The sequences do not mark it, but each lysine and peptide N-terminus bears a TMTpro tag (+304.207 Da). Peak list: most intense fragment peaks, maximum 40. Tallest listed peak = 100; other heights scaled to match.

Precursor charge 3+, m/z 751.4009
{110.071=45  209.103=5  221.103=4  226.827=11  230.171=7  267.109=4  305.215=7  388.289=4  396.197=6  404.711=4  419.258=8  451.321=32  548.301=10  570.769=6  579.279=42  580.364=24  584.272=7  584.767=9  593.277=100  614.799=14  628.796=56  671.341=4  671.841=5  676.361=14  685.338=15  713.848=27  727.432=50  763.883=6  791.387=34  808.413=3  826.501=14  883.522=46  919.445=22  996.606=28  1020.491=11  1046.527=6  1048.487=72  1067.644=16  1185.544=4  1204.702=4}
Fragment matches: 451.321 y(1) +K, 580.364 y(2) +E, 727.432 y(3) +F, 826.501 y(4) +V, 883.522 y(5) +G, 996.606 y(6) +L, 1067.644 y(7) +A, 1204.702 y(8) +H, 419.258 b(1) +N, 548.301 b(2) +E, 676.361 b(3) +Q, 791.387 b(4) +D, 919.445 b(5) +Q, 1048.487 b(6) +E, 1185.544 b(7) +H, 593.277 b(7)^2, 628.796 b(8)^2 +A, 685.338 b(9)^2 +L, 713.848 b(10)^2 +G, 584.272 b(7)-18^2, 584.767 b(7)-17^2, 1020.491 a(6), 209.103 int. HA, 267.109 int. EH, 110.071 Imm-H, 305.215 whole tag
Best hit: NEQDQEHALGVFEK
P(correct): 0.99
PTMs: only the fixed ones
Precursor mass error: +3.5 ppm
Intensity explained: 84%
Bond coverage: 13 of 13
Organism: Bdellovibrio bacteriovorus
Neutral mass: 2251.181 Da
Order not shown by the fragments: none

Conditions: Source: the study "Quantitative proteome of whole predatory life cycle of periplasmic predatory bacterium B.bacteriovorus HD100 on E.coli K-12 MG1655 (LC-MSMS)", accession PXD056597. Source species: Bdellovibrio bacteriovorus HD100. Recorded for this sample: strain: HD100 and K-12 MG1655; material: cell pellet; genotype: wild type; medium: Ca/HEPES buffer. Protease for the digest: trypsin. Mass spectrometer used: Orbitrap Fusion Lumos.